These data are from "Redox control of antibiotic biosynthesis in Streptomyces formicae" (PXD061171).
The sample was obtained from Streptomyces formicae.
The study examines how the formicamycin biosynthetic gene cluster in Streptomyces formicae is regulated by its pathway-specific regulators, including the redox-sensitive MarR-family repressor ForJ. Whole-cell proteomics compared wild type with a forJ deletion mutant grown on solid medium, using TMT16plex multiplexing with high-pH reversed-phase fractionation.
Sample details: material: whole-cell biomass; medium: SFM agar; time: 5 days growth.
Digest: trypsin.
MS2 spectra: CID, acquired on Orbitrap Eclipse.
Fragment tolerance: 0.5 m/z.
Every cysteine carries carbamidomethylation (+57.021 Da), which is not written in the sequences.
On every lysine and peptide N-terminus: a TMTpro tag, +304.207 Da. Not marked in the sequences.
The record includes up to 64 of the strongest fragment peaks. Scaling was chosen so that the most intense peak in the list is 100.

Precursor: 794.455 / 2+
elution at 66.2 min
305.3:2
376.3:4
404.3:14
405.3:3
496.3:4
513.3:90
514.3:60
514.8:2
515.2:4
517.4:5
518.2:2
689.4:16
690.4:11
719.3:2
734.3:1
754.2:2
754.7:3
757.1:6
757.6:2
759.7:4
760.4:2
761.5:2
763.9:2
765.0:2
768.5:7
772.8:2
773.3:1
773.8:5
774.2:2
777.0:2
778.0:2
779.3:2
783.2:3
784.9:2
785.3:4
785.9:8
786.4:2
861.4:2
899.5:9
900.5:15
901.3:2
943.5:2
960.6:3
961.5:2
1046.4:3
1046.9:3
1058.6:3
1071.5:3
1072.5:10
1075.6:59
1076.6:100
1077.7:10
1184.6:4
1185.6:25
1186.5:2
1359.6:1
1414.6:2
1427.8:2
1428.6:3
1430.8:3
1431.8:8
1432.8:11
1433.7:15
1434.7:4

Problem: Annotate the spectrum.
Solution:
y5: 513.3
y9: 899.5
y11: 1071.5
y12: 1184.6
b1: 404.3
b2: 517.4
b4: 689.4
b7: 960.6
b8: 1075.6
y5-NH3: 496.3
b8-NH3: 1058.6
a1: 376.3
b1 13C: 405.3

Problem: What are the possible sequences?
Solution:
1. VIGDATVDPAAVR (99%)

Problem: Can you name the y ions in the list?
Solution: y5, y9, y11 and y12.

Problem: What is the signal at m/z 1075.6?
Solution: The annotation at m/z 1075.6 is b8, which stands for the first 8 residues (VIGDATVD), charge 1+.

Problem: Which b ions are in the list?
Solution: b1, b2, b4, b7 and b8.

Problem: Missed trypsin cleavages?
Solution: No, none.